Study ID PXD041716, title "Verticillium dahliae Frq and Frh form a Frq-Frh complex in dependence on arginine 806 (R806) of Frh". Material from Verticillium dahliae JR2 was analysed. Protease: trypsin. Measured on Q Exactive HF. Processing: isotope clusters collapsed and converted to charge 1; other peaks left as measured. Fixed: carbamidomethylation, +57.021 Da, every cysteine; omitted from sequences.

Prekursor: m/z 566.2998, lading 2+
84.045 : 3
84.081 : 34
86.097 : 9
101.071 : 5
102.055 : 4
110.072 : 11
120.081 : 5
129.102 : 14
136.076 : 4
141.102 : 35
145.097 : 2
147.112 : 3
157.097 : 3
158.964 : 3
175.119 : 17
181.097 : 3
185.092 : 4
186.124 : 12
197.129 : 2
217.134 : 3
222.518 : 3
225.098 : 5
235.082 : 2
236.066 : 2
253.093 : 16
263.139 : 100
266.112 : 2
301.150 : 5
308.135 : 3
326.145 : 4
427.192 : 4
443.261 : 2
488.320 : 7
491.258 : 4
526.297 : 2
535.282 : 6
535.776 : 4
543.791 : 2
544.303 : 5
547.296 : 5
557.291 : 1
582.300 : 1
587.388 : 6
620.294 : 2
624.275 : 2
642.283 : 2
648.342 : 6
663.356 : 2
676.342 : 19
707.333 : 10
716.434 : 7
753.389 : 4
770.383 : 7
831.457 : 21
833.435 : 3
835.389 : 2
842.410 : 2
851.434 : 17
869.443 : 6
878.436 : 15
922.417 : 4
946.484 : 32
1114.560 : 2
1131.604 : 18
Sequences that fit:
1) TSHTTNKVPF | high, 90%
Molecular formula: C50H78N14O16 | Calculated mass: 1130.5720 Da | Precursor mass error: +11.5 ppm | Protein: 2,3-bisphosphoglycerate-independent phosphoglycerate mutase (BJF96_g4189, A0A2J8C680) | Precursor neutral mass: 1130.585 Da | Cleavage: one end was not made by the enzyme | Stretches of unproven order: T1-H3, T5-N6, P9-F10
Fragment matches:
Imm-K-NH3	84.081
Imm-H	110.072
Imm-F	120.081
y2	263.139
b3-H2O	308.135
b3	326.145
b4	427.192
internal-TNKV	443.261
parent-H2O(2+)	557.291
b6-H2O	624.275
b6	642.283
b7	770.383
b8-H2O	851.434
b8	869.443